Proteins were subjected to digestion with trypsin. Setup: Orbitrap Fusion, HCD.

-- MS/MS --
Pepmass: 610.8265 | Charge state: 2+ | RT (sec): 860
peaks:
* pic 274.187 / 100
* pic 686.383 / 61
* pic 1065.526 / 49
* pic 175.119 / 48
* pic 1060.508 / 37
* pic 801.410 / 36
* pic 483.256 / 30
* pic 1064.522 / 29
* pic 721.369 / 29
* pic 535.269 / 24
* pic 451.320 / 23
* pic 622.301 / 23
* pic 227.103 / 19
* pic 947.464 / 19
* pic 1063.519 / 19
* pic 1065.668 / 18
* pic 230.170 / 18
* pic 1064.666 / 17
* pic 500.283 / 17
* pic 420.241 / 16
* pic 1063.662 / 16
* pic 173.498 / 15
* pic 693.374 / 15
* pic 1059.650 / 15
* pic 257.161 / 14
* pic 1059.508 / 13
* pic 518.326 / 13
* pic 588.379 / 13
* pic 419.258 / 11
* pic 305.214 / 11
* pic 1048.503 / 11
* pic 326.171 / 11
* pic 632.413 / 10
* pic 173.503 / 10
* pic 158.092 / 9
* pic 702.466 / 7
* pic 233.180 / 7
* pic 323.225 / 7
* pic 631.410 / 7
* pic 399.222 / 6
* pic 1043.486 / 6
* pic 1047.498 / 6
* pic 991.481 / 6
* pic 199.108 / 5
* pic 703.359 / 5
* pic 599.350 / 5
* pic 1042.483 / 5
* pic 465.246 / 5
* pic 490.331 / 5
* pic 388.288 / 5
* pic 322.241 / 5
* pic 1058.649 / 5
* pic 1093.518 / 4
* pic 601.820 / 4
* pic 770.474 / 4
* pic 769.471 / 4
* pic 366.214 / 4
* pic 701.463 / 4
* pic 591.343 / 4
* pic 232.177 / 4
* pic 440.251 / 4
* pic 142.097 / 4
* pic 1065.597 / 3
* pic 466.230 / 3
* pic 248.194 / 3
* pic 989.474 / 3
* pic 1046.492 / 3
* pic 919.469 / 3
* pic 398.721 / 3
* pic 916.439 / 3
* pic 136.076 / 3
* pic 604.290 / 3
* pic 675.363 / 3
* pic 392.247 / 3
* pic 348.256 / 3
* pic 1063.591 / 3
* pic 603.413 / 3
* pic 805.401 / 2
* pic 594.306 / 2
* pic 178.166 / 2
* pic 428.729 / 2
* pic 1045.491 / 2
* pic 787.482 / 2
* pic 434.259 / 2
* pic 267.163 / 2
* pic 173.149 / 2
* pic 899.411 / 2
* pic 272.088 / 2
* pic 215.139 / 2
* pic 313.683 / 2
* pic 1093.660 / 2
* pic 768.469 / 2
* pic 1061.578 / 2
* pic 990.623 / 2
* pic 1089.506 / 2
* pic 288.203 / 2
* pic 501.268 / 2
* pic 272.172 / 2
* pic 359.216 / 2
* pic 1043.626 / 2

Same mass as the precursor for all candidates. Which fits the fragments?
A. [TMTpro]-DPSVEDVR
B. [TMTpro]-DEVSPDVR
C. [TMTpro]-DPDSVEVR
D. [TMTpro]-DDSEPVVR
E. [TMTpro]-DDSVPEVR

Answer: E ([TMTpro]-DDSVPEVR). b and y ions matched: 5 for A, 5 for B, 5 for C, 9 for D and 11 for E.

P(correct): 99%
Peak identities: 274.187 is y2 | 686.383 is y6 | 175.119 is y1 | 801.410 is y7 | 483.256 is y4-NH3 | 721.369 is b4 | 535.269 is b2 | 622.301 is b3 | 227.103 is internal PE | 947.464 is b6 | 500.283 is y4 | 420.241 is b1 | 693.374 is a4 | 257.161 is y2-NH3 | 305.214 is intact tag | 326.171 is internal VPE | 158.092 is y1-NH3 | 199.108 is internal PE-CO | 703.359 is b4-H2O | 599.350 is y5 | 601.820 is parent-H2O^2 | 919.469 is a6 | 604.290 is b3-H2O | 392.247 is a1 | 594.306 is a3